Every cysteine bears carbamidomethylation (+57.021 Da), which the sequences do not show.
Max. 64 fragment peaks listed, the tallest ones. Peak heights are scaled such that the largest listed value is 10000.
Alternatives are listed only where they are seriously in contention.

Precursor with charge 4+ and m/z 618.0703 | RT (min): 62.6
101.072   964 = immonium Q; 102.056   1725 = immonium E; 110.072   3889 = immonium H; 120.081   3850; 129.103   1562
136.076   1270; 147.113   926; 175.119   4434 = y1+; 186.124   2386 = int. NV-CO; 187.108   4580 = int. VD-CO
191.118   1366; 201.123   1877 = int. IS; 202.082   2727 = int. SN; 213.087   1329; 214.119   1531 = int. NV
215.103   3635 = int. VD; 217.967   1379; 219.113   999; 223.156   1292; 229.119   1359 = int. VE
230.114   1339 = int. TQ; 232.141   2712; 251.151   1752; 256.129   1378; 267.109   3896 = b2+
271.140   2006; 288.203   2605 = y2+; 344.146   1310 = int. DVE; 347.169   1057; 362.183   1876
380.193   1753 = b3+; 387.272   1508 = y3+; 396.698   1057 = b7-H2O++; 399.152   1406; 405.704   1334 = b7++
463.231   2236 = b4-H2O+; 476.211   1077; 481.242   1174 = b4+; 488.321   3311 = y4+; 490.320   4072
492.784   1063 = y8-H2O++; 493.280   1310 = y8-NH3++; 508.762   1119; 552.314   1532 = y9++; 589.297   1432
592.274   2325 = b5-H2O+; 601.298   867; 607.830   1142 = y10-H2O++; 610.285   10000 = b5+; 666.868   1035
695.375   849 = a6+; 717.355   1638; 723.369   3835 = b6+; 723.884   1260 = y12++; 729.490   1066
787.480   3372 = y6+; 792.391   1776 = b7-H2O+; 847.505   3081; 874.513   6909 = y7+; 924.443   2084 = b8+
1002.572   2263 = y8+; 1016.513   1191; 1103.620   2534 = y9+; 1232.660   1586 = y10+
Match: HELTEISNVDVETQSGK(gg)TVIR
Estimated confidence: very strong
Molecular formula: C103H173N31O39
Precursor mass error: +0.6 ppm
From protein: Neuroblast differentiation-associated protein AHNAK (AHNAK, Q09666)
Residues: 187-207
Taxon: Homo sapiens

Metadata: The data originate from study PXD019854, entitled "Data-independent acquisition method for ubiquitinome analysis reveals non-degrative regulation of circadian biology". Organism(s): Homo sapiens. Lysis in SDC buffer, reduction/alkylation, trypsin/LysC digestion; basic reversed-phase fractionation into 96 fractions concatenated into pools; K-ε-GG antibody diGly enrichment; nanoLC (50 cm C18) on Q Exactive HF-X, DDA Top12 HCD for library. The digest was prepared with trypsin. Which fragmentation method? HCD.